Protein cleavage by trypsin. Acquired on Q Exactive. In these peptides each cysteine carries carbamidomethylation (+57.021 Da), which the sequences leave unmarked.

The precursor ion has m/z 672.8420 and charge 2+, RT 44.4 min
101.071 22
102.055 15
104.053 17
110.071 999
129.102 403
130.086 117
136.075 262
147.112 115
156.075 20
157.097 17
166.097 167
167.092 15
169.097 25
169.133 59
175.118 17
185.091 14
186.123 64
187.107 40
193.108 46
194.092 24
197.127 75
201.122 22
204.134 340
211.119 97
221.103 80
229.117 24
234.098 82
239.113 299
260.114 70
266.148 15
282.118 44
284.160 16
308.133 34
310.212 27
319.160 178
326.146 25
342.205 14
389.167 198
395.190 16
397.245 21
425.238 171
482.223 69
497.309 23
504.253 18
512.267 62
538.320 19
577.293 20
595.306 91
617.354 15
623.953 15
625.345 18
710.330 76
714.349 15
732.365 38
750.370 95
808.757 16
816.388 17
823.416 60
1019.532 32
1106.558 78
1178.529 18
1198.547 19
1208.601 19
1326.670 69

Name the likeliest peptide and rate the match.
HTSPVLDLYDGK [0.99]

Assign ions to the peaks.
110.071  imm(H)
129.102  y1-H2O
130.086  y1-NH3
136.075  imm(Y)
147.112  y1
157.097  int(SP-CO)
169.133  int(PV-CO)
185.091  int(SP)
186.123  y2-H2O
187.107  y2-NH3
197.127  int(PV)
201.122  int(LD-CO)
204.134  y2
211.119  a2
221.103  b2-H2O
229.117  int(LD)
239.113  b2
266.148  int(SPV-H2O)
284.160  int(SPV)
308.133  b3-H2O
310.212  int(PVL)
319.160  y3
326.146  b3
397.245  int(SPVL)
425.238  int(PVLD)
482.223  y4
504.253  b5-H2O
538.320  int(PVLDL)
577.293  y5-H2O
595.306  y5
710.330  y6
732.365  b7-H2O
750.370  b7
823.416  y7
1019.532  y9
1106.558  y10